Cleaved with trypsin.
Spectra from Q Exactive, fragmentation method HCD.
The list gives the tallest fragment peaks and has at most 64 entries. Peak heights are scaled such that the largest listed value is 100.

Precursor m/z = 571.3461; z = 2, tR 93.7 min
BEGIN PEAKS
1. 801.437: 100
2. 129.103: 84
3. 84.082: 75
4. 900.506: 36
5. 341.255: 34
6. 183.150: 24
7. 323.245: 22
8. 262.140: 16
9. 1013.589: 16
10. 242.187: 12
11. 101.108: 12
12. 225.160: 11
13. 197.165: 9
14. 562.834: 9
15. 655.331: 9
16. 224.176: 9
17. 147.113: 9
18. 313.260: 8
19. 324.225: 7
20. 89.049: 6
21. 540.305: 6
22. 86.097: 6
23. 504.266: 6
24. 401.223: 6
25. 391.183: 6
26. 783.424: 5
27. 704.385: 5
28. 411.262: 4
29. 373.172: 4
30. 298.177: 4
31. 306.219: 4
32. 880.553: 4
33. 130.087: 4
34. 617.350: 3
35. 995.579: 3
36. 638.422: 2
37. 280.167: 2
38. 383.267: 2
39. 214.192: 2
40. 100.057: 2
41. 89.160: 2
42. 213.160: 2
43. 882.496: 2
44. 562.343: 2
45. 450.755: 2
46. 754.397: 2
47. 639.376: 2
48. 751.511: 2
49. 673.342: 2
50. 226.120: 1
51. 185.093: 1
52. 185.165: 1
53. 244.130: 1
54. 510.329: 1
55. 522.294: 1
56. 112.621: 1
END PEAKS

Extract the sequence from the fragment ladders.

The precursor ion (m/z 571.3461, charge 2+) has a neutral mass of 1140.678 Da.

y ladder (C-terminus first), start = water + proton (19.018):
y1 147.113: +128.095 = K
y2 262.140: +115.027 = D
y3 391.183: +129.043 = E
y4 504.266: +113.083 = L/I
y5 617.350: +113.084 = L/I
y6 704.385: +87.035 = S
y7 801.437: +97.052 = P
y8 900.506: +99.069 = V
y9 1013.589: +113.083 = L/I
Subtracting the last y ion from MH+: 128.10 = K

b series, reading in from the N-terminus, initial value a proton (1.007):
b2 242.187: +241.180 = maybe K + L/I; order not shown
b3 341.255: +99.068 = V
b? 638.422: +297.167 = a gap, not read here
b? 751.511: +113.089 = L/I
b? 880.553: +129.042 = E
b? 995.579: +115.026 = D
The last b ion falls 128.10 short of MH+ minus water, which corresponds to K

The peptide in the match is KLVPSLLEDK, at 1140.675 Da by calculation. The mass differences alone cannot distinguish L from I.

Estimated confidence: confident, 99%
Labelled peaks:
ion	m/z
imm. K-NH3	84.082
imm. L/I	86.097
a1	101.108
y1-H2O	129.103
y1-NH3	130.087
y1	147.113
internal PS	185.093
internal LV-CO	185.165
internal LV	213.160
a2	214.192
b2-H2O	224.176
b2-NH3	225.160
b2	242.187
y2-H2O	244.130
y2	262.140
internal PSL-H2O	280.167
internal PSL	298.177
a3	313.260
b3-H2O	323.245
b3-NH3	324.225
b3	341.255
y3-H2O	373.172
y3	391.183
y7++	401.223
internal PSLL	411.262
y8++	450.755
y4	504.266
internal PSLLE	540.305
prec-H2O++	562.343
prec-NH3++	562.834
y5	617.350
b6	638.422
internal PSLLED	655.331
y6	704.385
b7	751.511
y7-H2O	783.424
y7	801.437
b8	880.553
y8-H2O	882.496
y8	900.506
b9	995.579
y9	1013.589